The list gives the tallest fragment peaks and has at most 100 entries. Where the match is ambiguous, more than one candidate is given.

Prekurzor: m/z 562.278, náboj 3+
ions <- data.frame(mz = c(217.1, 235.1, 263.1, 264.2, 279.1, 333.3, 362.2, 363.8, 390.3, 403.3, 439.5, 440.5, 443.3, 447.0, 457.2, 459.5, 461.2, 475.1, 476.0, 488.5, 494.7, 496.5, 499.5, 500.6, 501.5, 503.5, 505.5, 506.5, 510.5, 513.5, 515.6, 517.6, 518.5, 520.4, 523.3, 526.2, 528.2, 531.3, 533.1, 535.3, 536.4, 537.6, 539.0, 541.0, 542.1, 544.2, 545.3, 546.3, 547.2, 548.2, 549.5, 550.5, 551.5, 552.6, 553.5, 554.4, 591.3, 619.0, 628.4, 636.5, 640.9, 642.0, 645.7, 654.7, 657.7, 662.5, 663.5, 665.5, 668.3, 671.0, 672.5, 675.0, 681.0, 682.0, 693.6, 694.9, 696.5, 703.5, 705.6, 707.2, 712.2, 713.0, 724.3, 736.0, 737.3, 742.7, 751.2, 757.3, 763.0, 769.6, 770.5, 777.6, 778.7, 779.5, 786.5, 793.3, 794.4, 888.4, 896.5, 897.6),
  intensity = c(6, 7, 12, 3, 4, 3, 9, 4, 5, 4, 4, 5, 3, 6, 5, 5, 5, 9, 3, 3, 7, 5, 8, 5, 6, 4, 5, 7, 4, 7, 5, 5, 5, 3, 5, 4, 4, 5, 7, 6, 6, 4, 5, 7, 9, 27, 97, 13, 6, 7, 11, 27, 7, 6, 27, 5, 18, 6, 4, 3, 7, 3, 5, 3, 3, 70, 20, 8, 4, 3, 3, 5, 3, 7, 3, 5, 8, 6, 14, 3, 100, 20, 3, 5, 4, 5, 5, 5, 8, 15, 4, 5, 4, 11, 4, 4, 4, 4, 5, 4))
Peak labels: 263.1 (b2) | 362.2 (b3) | 403.3 (y3) | 475.1 (y12^3+) | 550.5 (y4) | 551.5 (y4 13C) | 662.5 (y11^2+) | 712.2 (y12^2+) | 769.6 (y13^2+) | 779.5 (y6)
Peptide: FDVSDKTINDFEVR
ID confidence: very strong, 99%
Could also be: none in contention
Modifications: none; Elemental formula: C74H113N19O26; Monoisotopic mass: 1683.8104 Da; Explained intensity: 29%; Bond coverage: 6 of 13

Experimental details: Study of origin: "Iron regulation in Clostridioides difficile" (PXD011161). Organism of origin: Clostridioides difficile 050-P50-2011. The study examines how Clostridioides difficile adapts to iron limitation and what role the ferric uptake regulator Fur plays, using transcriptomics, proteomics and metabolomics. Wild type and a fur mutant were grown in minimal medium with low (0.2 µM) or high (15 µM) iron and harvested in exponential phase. Experimental condition: material: cells (cytoplasmic proteome); genotype: wild type; treatment: low iron; dose: 0.2 µM iron; time: exponential growth phase; medium: Clostridium difficile minimal medium (CDMM). Protein cleavage by trypsin. Instrument used: LTQ Orbitrap Elite. Fragmentation used: CID. MS2 resolution: low (0.5 m/z tolerance).